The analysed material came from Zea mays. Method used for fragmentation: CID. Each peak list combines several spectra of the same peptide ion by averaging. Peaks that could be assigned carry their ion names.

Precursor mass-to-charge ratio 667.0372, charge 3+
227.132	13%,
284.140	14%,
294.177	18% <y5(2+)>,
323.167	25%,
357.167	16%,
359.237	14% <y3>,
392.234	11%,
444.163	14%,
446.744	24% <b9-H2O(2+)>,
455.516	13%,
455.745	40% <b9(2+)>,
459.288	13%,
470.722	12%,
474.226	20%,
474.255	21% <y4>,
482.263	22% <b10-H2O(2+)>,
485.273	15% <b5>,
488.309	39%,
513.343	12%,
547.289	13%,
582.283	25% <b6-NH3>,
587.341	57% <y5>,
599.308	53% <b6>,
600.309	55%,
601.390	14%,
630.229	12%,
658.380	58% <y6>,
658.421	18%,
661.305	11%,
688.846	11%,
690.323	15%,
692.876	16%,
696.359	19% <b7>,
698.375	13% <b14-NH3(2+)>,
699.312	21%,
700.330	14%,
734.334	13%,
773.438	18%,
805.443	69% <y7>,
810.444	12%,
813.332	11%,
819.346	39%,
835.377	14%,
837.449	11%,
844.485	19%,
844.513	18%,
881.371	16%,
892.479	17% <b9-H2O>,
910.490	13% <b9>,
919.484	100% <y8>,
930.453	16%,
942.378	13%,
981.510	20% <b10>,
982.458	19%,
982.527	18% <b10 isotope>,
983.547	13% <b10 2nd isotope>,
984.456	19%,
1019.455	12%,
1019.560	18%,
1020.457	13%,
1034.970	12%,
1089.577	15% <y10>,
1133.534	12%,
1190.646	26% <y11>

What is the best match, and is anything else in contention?
1. DKGALNPLTAVNFALDIAR (prob. 0.99)

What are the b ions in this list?
b5, b6, b7, b9 and b10.

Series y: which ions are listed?
y3, y4, y5, y6, y7, y8, y10 and y11.